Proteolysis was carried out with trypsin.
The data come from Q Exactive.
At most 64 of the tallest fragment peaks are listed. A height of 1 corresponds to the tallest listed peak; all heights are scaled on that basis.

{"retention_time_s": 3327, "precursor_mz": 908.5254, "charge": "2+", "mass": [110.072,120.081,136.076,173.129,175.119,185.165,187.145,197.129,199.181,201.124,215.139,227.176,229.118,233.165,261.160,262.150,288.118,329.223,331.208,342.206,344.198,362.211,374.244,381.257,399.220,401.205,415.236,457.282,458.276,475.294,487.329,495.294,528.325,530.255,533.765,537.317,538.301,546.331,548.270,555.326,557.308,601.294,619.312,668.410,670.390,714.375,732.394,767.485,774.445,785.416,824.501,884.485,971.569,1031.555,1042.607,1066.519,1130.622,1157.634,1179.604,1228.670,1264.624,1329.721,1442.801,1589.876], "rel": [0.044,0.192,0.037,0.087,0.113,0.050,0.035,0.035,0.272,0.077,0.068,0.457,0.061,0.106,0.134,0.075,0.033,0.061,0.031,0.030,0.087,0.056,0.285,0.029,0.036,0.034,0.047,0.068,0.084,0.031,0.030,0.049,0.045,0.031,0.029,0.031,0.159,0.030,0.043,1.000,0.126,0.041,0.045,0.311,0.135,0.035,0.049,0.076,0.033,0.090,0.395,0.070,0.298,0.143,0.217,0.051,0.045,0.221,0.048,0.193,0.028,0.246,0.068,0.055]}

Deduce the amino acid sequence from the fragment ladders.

The precursor, m/z 908.5254 with charge state 2+, has neutral mass 1815.036 Da.

y ladder (C-terminus first), start = water + proton (19.018):
y1 175.119: +156.101 = R
y2 262.150: +87.031 = S
y4 458.276: +196.126 = possibly P + V (order not shown)
y5 555.326: +97.050 = P
y6 668.410: +113.084 = L/I
y7 767.485: +99.075 = V
y8 824.501: +57.016 = G
y9 971.569: +147.068 = F
y10 1042.607: +71.038 = A
y11 1157.634: +115.027 = D
y12 1228.670: +71.036 = A
y13 1329.721: +101.051 = T
y14 1442.801: +113.080 = L/I
y15 1589.876: +147.075 = F
Subtract the last y ion from the whole peptide (MH+): 226.17 = tentatively L/I + L/I

b-ion series, N-terminus onward, starting at 1.007 (a proton):
b2 227.176: +226.169 = tentatively L/I + L/I
b3 374.244: +147.068 = F
b4 487.329: +113.085 = L/I
b ion 774.445: +287.116 = possibly C(+71.04) + L/I, or T + W (order not shown)

Sequence with mass gaps: [gap 226.169]FLTADAFGVLP[gap 196.126]SR. Any L could be I.

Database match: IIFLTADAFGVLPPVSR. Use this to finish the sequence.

226.169 Da is II, whose residues add up to 226.168.
196.126 Da is PV, whose residues add up to 196.121.
Total: 1815.029 Da calculated, 1815.036 Da from the precursor.

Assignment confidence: high
Peak annotations: 175.119 -> y1; 262.150 -> y2; 458.276 -> y4; 555.326 -> y5; 668.410 -> y6; 767.485 -> y7; 824.501 -> y8; 971.569 -> y9; 1042.607 -> y10; 1157.634 -> y11; 1228.670 -> y12; 1329.721 -> y13; 1442.801 -> y14; 1589.876 -> y15; 227.176 -> b2; 374.244 -> b3; 487.329 -> b4; 774.445 -> b7; 344.198 -> y3-NH3; 537.317 -> y5-H2O; 538.301 -> y5-NH3; 1031.555 -> b10-H2O; 1130.622 -> b11-H2O; 199.181 -> a2; 187.145 -> LT-CO internal; 197.129 -> PV internal; 215.139 -> LT internal; 233.165 -> IF-CO internal; 261.160 -> IF internal; 288.118 -> TAD internal; 362.211 -> FLT internal; 401.205 -> LTAD internal; 475.294 -> IFLT internal; 120.081 -> F immonium